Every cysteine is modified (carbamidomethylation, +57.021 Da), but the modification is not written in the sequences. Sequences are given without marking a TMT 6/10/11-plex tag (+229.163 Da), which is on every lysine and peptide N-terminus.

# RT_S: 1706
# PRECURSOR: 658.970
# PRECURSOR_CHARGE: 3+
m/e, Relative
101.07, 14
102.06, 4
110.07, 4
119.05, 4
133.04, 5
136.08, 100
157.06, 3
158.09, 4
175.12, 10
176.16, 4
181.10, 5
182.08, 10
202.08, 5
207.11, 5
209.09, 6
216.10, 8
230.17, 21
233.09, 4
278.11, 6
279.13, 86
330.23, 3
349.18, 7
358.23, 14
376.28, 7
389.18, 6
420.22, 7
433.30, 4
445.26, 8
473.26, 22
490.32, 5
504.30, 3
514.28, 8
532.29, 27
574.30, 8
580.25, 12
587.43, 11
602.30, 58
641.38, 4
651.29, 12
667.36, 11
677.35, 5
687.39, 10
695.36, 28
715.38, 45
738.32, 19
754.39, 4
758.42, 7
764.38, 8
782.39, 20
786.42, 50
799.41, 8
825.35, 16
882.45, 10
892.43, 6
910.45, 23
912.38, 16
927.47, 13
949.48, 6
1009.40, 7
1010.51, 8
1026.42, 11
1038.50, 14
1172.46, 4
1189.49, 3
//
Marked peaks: 175.12 -> y1 +R, 349.18 -> y3 +SS, 420.22 -> y4 +A, 580.25 -> y5 +C, 651.29 -> y6 +A, 738.32 -> y7 +S, 825.35 -> y8 +S, 912.38 -> y9 +S, 1026.42 -> y10 +N, 1189.49 -> y11 +Y, 358.23 -> b2 +AG, 473.26 -> b3 +D, 602.30 -> b4 +E, 715.38 -> b5 +L, 786.42 -> b6 +A, 949.48 -> b7 +Y, 158.09 -> y1-NH3, 1009.40 -> y10-NH3, 1172.46 -> y11-NH3, 330.23 -> a2, 445.26 -> a3, 574.30 -> a4, 687.39 -> a5, 758.42 -> a6, 202.08 -> NS internal, 278.11 -> YN internal, 102.06 -> immonium E, 133.04 -> immonium C(cam), 136.08 -> immonium Y, 230.17 -> whole tag
Proposed peptide: AGDELAYNSSSACASSR (confidence 0.99)
Formula: C76[13C]4H128N23[15N]O32S
Calculated mass: 1973.8952 Da
Explained intensity: 56%
Backbone bonds with an ion: 14 of 16
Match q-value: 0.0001
Observed mass: 1973.888 Da
Residues whose order the peaks leave open: A1-G2

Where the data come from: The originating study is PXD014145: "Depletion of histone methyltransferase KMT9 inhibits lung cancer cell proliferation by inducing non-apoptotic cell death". The sample was obtained from Homo sapiens. Cells lysed in RapiGest/HEPES, reduced (DTT), alkylated (iodoacetamide), two-step trypsin digestion, iST desalting, TMT-10plex labelling, high-pH reversed-phase fractionation; nanoLC C18 on Q Exactive Plus, DDA top-10. Sample details: strain: A549; material: cells; time: 3 days after transfection; medium: DMEM with 10% fetal calf serum; mixed conditions: siControl and siKMT9alpha knock-down, 4 replicates each. Protein digestion was performed with trypsin. For these spectra the fragmentation method was HCD.